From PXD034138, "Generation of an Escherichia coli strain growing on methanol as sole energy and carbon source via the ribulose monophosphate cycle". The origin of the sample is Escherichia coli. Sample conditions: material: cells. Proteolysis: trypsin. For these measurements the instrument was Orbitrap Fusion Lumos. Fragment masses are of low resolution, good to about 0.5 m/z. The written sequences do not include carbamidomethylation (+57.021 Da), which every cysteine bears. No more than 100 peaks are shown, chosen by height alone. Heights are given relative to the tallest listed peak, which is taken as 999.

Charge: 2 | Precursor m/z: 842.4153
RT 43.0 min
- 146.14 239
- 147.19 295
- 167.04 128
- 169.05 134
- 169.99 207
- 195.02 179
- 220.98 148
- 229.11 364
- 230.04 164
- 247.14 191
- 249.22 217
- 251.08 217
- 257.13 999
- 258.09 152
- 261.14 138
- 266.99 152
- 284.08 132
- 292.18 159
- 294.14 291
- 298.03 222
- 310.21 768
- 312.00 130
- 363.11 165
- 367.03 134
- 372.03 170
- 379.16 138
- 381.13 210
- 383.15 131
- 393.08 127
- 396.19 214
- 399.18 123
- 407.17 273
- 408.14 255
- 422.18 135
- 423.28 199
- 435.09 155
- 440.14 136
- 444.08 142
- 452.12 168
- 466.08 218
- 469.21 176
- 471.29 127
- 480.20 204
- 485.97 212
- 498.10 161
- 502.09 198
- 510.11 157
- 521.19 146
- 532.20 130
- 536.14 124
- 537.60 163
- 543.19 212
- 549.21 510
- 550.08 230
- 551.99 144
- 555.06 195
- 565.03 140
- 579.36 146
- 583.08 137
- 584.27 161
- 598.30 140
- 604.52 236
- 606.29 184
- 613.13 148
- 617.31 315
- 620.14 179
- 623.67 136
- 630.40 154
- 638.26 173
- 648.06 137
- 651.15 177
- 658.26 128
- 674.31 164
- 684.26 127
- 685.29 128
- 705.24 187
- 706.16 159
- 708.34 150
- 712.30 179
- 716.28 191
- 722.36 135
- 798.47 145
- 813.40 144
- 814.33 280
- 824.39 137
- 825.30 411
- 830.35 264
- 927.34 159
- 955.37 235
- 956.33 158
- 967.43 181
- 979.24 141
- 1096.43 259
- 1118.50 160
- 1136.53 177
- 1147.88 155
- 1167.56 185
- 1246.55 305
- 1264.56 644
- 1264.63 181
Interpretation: GAQYPAEHNVGHLYK
ID confidence: 0.99
Modifications: none | Molecular formula: C76H110N22O22 | Calculated monoisotopic mass: 1682.8165 Da | Mass error: -0.3 ppm | Explained intensity: 26% | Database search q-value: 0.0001 | Precursor neutral mass: 1682.816 Da
Matched peaks: 147.19 [y1] | 229.11 [a3] | 257.13 [b3] | 292.18 [y2-H2O] | 310.21 [y2] | 423.28 [y3] | 549.21 [y9++] | 617.31 [y5] | 716.28 [y6] | 830.35 [y7] | 967.43 [y8] | 1096.43 [y9] | 1167.56 [y10] | 1264.56 [y11]